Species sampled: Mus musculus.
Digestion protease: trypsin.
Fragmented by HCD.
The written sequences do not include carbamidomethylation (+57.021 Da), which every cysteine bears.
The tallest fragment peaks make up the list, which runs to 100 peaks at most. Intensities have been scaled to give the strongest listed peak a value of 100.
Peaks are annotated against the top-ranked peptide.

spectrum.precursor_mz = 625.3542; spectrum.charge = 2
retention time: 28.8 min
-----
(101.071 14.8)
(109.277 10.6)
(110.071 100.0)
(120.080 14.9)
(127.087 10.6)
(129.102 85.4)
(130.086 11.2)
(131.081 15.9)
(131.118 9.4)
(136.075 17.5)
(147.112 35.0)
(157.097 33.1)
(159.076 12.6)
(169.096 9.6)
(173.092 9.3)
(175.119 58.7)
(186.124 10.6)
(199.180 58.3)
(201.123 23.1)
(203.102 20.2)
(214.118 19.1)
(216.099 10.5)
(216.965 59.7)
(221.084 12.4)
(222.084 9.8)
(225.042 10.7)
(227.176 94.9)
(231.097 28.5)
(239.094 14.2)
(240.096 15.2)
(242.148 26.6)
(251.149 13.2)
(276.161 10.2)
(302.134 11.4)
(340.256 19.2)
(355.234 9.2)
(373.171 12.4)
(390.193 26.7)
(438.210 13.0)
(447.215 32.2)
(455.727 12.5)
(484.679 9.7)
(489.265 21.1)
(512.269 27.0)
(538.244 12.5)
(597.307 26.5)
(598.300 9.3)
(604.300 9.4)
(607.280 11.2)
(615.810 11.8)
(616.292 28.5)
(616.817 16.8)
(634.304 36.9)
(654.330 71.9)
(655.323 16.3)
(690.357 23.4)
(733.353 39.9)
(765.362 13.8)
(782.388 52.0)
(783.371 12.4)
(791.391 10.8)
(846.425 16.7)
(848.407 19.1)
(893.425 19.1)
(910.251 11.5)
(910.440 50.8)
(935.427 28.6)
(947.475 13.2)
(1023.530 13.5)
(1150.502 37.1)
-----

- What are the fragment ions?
  175.12 y1
597.31 y5
654.33 y6
782.39 y7
910.44 y8
455.73 y8 2+
1023.53 y9
512.27 y9 2+
227.18 b2
340.26 b3
765.36 y7-NH3
893.43 y8-NH3
447.22 y8-NH3 2+
199.18 a2
355.23 internal-LIQ
101.07 immonium Q
110.07 immonium H

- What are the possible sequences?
  LLIQQGPSHTR
Reliability: very strong, 99%

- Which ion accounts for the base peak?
  Ion: immonium H. m/z: 110.071. Corresponds to the immonium ion of histidine.